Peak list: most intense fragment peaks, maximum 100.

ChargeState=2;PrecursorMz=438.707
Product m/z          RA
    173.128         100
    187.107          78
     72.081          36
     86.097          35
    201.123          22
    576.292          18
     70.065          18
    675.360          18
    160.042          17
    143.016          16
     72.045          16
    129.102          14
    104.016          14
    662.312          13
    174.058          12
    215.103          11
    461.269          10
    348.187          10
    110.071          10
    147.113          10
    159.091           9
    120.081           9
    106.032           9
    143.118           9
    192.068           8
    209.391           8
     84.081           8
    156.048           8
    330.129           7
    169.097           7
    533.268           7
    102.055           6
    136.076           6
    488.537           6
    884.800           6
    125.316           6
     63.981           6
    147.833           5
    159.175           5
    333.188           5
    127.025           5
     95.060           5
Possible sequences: {"DVEEAWK": 0.95}
Modifications: none | Theoretical neutral mass: 875.4025 Da | Bonds covered: 4 of 6 | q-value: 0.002 | Order not fixed by the main ion series: D1-V2, E4-A5
Explained peaks: 187.107 a2, 72.081 imm V, 129.102 y1-18, 662.312 y5, 215.103 b2, 147.113 y1, 159.091 imm W, 84.081 imm K-17, 330.129 EEA internal, 533.268 y4, 102.055 imm E, 333.188 y2

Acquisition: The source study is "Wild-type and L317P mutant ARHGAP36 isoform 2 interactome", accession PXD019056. Sample species: Mus musculus. Experimental condition: strain: NIH-3T3; material: fibroblast cells; treatment: retroviral transduction of ARHGAP36-LAP; time: 24 hours after transduction; medium: DMEM with 10% calf serum; extract: LAP tandem affinity purification (anti-GFP and S-protein beads), on-bead digest. Cleavage enzyme: trypsin.